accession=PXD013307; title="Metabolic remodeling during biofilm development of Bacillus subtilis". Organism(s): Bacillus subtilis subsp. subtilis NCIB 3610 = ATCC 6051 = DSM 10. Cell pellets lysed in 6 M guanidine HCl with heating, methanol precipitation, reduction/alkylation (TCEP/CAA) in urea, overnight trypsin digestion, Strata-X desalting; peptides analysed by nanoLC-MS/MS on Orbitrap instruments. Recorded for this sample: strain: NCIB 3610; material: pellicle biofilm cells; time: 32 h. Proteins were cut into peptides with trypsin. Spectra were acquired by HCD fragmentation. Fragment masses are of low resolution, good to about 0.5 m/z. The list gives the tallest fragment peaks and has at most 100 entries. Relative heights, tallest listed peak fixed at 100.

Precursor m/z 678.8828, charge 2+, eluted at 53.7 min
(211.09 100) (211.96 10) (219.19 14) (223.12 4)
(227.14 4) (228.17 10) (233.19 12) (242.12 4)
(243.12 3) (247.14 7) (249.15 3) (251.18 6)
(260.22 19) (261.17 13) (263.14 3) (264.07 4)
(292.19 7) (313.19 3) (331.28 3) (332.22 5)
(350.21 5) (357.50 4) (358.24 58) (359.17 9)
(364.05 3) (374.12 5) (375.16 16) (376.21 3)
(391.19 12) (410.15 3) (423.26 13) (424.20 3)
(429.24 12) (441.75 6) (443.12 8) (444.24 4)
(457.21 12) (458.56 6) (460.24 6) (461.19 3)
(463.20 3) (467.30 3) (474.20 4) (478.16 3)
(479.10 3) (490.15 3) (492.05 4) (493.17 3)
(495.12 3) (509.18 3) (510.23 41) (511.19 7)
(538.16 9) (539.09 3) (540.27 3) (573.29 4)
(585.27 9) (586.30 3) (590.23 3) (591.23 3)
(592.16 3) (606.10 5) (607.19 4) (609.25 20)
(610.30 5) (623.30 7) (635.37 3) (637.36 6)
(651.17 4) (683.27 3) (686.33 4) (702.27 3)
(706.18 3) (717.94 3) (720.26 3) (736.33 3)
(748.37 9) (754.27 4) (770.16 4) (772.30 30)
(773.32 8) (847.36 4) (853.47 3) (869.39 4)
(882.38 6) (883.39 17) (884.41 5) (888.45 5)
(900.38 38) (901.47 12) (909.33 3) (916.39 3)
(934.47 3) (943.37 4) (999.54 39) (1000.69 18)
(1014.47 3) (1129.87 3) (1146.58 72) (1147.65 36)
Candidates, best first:
1) PLFVQYVSYLK (secure, 99%)
Modified residues: none; Explained intensity: 65%; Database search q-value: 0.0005; Source protein: Oligopeptide transport system permease protein OppB (oppB, P24138); Location: 58-68; Order not fixed by the main ion series: P1-L2, L10-K11
Matched peaks: b2 211.09, y2-H2O 242.12, y2 260.22, b3 358.24, b3 M+1 359.17, y3 423.26, y3 M+1 424.20, a4 429.24, b4 457.21, y4 510.23, y4 M+1 511.19, b5 585.27, b5 M+1 586.30, y5 609.25, y5 M+1 610.30, b6 748.37, y6 772.30, y6 M+1 773.32, b7 847.36, y7-H2O 882.38, y7-NH3 883.39, y7-NH3 M+1 884.41, y7 900.38, y7 M+1 901.47, b8-H2O 916.39, b8 934.47, y8 999.54, y8 M+1 1000.69, y9 1146.58, y9 M+1 1147.65